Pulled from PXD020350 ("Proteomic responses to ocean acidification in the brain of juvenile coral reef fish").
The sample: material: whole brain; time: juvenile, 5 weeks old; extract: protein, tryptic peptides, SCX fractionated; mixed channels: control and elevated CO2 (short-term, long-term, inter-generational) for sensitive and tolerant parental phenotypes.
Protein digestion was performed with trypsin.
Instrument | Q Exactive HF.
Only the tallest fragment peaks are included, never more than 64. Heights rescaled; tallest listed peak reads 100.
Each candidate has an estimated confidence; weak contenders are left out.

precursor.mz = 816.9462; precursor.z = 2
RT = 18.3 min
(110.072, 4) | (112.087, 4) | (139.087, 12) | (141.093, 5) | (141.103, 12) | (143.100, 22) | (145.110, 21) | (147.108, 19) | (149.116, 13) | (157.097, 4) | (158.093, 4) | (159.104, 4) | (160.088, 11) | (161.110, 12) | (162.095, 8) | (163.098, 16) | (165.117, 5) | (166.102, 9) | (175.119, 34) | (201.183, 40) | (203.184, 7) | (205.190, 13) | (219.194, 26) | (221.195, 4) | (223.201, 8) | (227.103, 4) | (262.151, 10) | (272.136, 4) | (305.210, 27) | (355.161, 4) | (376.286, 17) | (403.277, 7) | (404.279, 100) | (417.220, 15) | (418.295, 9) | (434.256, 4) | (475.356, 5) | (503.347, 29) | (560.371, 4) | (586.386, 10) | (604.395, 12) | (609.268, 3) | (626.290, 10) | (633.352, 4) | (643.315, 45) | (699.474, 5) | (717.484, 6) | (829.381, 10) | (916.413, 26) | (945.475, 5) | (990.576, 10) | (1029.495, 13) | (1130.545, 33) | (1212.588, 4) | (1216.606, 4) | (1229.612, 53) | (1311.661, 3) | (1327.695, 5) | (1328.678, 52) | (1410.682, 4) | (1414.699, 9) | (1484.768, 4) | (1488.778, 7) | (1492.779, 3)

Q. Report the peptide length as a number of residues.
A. It has 12 residues.

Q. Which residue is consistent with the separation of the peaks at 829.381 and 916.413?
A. Gap: 87.032 | Match: serine (S) | Residue mass: 87.032

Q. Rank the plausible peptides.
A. (+304.21)-VVTISGEPEQNR (99%)

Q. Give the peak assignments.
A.
112.087	Imm-R-NH3
158.093	y1-NH3
175.119	y1
227.103	EP internal
272.136	y2-NH3
305.210	cleaved tag
355.161	PEQ internal
376.286	a1
404.279	b1
417.220	y3
475.356	a2
503.347	b2
586.386	b3-H2O
604.395	b3
626.290	y5-NH3
643.315	y5
699.474	b4-H2O
717.484	b4
829.381	y7
916.413	y8
990.576	b7
1029.495	y9
1130.545	y10
1212.588	y11-NH3
1229.612	y11
1327.695	b10-NH3

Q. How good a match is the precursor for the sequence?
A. m/z calculated: 816.9466. Resulting error: -0.4 ppm.